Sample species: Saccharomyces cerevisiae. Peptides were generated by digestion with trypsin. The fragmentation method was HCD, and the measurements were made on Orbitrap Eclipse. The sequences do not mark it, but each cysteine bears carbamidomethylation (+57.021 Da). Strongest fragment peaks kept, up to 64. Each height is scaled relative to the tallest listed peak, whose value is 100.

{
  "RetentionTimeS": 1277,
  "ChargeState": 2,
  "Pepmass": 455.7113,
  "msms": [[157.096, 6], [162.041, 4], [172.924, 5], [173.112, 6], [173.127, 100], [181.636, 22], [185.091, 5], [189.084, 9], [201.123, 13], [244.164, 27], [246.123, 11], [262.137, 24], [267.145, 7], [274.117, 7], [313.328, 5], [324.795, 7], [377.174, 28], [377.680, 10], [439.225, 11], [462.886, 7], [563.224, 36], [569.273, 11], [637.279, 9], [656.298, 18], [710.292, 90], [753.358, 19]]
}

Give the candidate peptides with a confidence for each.
SLFGEDDK
Confidence: near certain, 98%

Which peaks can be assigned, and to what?
ion	m/z
a2	173.127
y6	710.292
y5	563.224
y2	262.137
b2	201.123